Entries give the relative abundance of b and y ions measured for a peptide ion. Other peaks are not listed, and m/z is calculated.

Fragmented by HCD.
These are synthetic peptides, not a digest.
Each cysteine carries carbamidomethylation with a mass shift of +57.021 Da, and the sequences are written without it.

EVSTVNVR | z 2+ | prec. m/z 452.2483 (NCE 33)
* 175.1190: 28 y1
* 229.1183: 6 b2
* 274.1874: 7 y2
* 388.2303: 42 y3
* 487.2987: 44 y4
* 588.3464: 23 y5
* 675.3784: 100 y6
* 729.3777: 1 b7
* 774.4468: 4 y7

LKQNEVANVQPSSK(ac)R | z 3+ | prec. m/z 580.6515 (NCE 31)
* 175.1190: 2 y1
* 242.1863: 2 b2
* 308.6743: 15 y5^2
* 370.2449: 1 b3
* 432.2565: 3 y3
* 449.2431: 5 b8^2
* 498.7773: 5 b9^2
* 519.2885: 8 y4
* 613.3304: 3 b5
* 616.3413: 100 y5
* 712.3988: 5 b6
* 744.3999: 10 y6
* 783.4359: 6 b7
* 843.4683: 2 y7
* 897.4789: 18 b8
* 957.5112: 1 y8
* 996.5472: 8 b9
* 1124.6058: 2 b10

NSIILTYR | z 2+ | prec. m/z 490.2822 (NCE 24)
* 175.1190: 2 y1
* 202.0822: 25 b2
* 315.1663: 38 b3
* 333.2027: 3 y5^2
* 338.1823: 4 y2
* 389.7447: 3 y6^2
* 428.2504: 8 b4
* 439.2299: 19 y3
* 552.3140: 52 y4
* 665.3981: 100 y5
* 778.4822: 35 y6
* 865.5142: 4 y7

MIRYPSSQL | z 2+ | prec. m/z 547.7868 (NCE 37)
* 132.1019: 54 y1
* 245.1318: 19 b2
* 260.1605: 8 y2
* 282.6518: 12 b4^2
* 331.1782: 19 b5^2
* 374.6942: 11 b6^2
* 401.2329: 100 b3
* 418.2102: 2 b7^2
* 531.2773: 4 y5
* 564.2963: 83 b4
* 661.3490: 7 b5
* 694.3406: 3 y6
* 748.3810: 59 b6
* 835.4131: 59 b7
* 850.4418: 37 y7
* 963.4717: 34 b8

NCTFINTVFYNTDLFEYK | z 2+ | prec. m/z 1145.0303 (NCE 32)
* 147.1128: 15 y1
* 275.0808: 100 b2
* 310.1761: 36 y2
* 376.1285: 30 b3
* 439.2187: 17 y3
* 523.1970: 30 b4
* 586.2871: 39 y4
* 636.2810: 11 b5
* 699.3712: 22 y5
* 814.3981: 12 y6
* 915.4458: 24 y7
* 1029.4888: 39 y8
* 1192.5521: 46 y9
* 1339.6205: 72 y10
* 1438.6890: 29 y11
* 1653.7795: 45 y13
* 1766.8635: 15 y14

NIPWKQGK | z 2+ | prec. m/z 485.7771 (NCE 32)
* 147.1128: 3 y1
* 204.1343: 2 y2
* 228.1343: 18 b2
* 332.1928: 15 y3
* 372.2136: 82 y6^2
* 428.7556: 3 y7^2
* 460.2878: 20 y4
* 646.3671: 13 y5
* 743.4199: 100 y6

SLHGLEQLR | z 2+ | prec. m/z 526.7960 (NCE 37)
* 175.1190: 13 y1
* 201.1234: 2 b2
* 288.2030: 2 y2
* 338.1823: 10 b3
* 395.2037: 3 b4
* 416.2616: 9 y3
* 426.7379: 69 y7^2
* 508.2878: 1 b5
* 545.3042: 11 y4
* 637.3304: 1 b6
* 658.3882: 16 y5
* 715.4097: 100 y6
* 852.4686: 18 y7

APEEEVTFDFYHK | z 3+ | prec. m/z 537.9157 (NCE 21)
* 147.1128: 7 y1
* 169.0972: 33 b2
* 297.6554: 20 y4^2
* 298.1397: 7 b3
* 355.1689: 13 y5^2
* 428.7030: 33 y6^2
* 447.2350: 13 y3
* 479.2269: 33 y7^2
* 528.7611: 13 y8^2
* 556.2249: 20 b5
* 593.2824: 13 y9^2
* 594.3035: 20 y4
* 655.2933: 27 b6
* 657.8037: 27 y10^2
* 709.3304: 40 y5
* 722.3250: 100 y11^2
* 733.3171: 7 b12^2
* 756.3410: 13 b7
* 770.8514: 53 y12^2
* 856.3988: 27 y6
* 957.4465: 13 y7

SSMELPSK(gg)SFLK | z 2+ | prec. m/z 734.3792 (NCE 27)
* 147.1128: 6 y1
* 175.0713: 2 b2
* 260.1969: 2 y2
* 306.1118: 3 b3
* 435.1544: 21 b4
* 460.7636: 6 y7^2
* 494.2973: 4 y4
* 517.3057: 5 y8^2
* 548.2385: 6 b5
* 647.3472: 4 y10^2
* 823.4672: 4 y6
* 920.5200: 100 y7
* 1033.6040: 18 y8
* 1162.6466: 11 y9

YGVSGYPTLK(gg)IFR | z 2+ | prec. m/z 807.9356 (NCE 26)
* 175.1190: 2 y1
* 221.0921: 7 b2
* 320.1605: 5 b3
* 322.1874: 4 y2
* 407.1925: 4 b4
* 435.2714: 4 y3
* 464.2140: 6 b5
* 494.8005: 11 y7^2
* 576.3322: 3 y8^2
* 604.8430: 1 y9^2
* 627.2773: 16 b6
* 648.3589: 12 y10^2
* 677.4093: 5 y4
* 697.8932: 4 y11^2
* 726.4039: 3 y12^2
* 790.4934: 2 y5
* 891.5411: 3 y6
* 988.5938: 100 y7
* 1151.6571: 9 y8
* 1180.5997: 2 b10
* 1208.6786: 16 y9
* 1293.6837: 2 b11
* 1295.7107: 15 y10

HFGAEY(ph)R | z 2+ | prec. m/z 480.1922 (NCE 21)
* 175.1190: 1 y1
* 285.1346: 68 b2
* 342.1561: 3 b3
* 411.6628: 9 y6^2
* 413.1932: 1 b4
* 418.1486: 13 y2
* 542.2358: 10 b5
* 547.1912: 3 y3
* 618.2283: 5 y4
* 675.2498: 100 y5
* 785.2654: 1 b6
* 822.3182: 59 y6

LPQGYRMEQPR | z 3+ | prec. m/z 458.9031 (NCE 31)
* 175.1190: 5 y1
* 211.1441: 2 b2
* 272.1717: 5 y2
* 400.2303: 5 y3
* 490.2426: 1 y7^2
* 518.7533: 55 y8^2
* 529.2729: 1 y4
* 582.7826: 100 y9^2
* 631.3090: 97 y10^2
* 660.3134: 5 y5